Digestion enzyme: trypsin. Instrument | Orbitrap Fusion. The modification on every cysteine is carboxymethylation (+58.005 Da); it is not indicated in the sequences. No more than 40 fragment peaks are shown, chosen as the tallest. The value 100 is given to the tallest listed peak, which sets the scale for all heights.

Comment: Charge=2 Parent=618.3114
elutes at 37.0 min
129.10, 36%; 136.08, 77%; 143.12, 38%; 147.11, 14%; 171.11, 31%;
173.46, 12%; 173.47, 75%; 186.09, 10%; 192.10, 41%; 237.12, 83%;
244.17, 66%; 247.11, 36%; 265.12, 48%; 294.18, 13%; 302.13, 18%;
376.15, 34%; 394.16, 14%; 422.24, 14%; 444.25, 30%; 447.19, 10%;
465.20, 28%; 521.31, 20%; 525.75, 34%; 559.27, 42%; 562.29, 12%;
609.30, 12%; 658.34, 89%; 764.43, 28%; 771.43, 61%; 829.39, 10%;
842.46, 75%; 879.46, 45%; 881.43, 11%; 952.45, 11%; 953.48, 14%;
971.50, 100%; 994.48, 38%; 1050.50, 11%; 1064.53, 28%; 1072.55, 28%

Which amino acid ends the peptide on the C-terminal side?
K = lysine.

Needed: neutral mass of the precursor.
1234.608 Da [(m/z − 1.00728) × 2].

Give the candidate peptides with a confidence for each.
YTEAIVDAEPK (very high)

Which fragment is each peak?
y1-H2O (129.10), Imm-Y (136.08), y1 (147.11), a2 (237.12), y2 (244.17), b2-H2O (247.11), b2 (265.12), int. TEA (302.13), b3-H2O (376.15), b3 (394.16), y4 (444.25), b4-H2O (447.19), b4 (465.20), y5 (559.27), precursor-H2O^2 (609.30), y6 (658.34), y7 (771.43), y8 (842.46), y9 (971.50), y10 (1072.55)
Another precursor seems to contribute: VAGQDGSVVQFK (2+, m/z 617.83): b2 (171.11), y2 (294.18), y3 (422.24), y4 (521.31), y7 (764.43), y8 (879.46), y10 (1064.53)